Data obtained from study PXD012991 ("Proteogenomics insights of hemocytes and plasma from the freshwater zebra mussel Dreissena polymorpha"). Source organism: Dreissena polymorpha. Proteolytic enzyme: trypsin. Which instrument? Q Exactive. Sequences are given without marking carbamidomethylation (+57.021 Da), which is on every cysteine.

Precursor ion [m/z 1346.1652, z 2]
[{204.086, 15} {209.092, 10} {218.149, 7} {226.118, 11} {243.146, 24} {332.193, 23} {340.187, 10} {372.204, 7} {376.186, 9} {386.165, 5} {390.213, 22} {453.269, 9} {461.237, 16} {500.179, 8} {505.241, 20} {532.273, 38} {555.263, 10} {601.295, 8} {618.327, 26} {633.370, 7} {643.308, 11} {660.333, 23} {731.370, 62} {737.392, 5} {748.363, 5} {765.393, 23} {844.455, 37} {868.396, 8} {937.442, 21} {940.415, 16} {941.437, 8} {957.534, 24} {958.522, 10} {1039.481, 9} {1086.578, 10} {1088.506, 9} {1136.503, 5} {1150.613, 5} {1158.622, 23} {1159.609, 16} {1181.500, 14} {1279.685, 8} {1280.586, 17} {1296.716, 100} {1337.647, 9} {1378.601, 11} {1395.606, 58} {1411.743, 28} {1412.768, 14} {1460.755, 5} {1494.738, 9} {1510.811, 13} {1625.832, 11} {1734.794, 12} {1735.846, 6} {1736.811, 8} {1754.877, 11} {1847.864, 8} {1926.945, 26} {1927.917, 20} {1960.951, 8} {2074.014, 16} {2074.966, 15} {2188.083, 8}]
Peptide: NKFDLFGDEDVDPLEIIAQAENAK (0.99)
Molecular formula: C119H183N29O42 | Theoretical neutral mass: 2690.3075 Da | Precursor error: +3.1 ppm | Protein: Hyaluronan/mRNA-binding protein domain-containing protein (DPMN_092745, A0A9D4R0C1) | Residues: 11-34 | Neutral mass: 2690.316 Da
Fragment assignments: 218.149 = y2 | 226.118 = b2-17 | 243.146 = b2 | 332.193 = y3 | 340.187 = int PLE | 372.204 = b3-18 | 376.186 = int FDL | 386.165 = int AENA | 390.213 = b3 | 453.269 = int PLEI | 461.237 = y4 | 505.241 = b4 | 532.273 = y5 | 601.295 = b5-17 | 618.327 = b5 | 643.308 = y6-17 | 660.333 = y6 | 731.370 = y7 | 748.363 = b6-17 | 765.393 = b6 | 844.455 = y8 | 937.442 = b8 | 957.534 = y9 | 1086.578 = y10 | 1181.500 = b10 | 1279.685 = y12-17 | 1280.586 = b11 | 1296.716 = y12 | 1337.647 = parent-17^2 | 1395.606 = b12 | 1411.743 = y13 | 1510.811 = y14 | 1625.832 = y15 | 1734.794 = b15 | 1754.877 = y16 | 1847.864 = b16 | 1926.945 = y18 | 1960.951 = b17 | 2074.014 = y19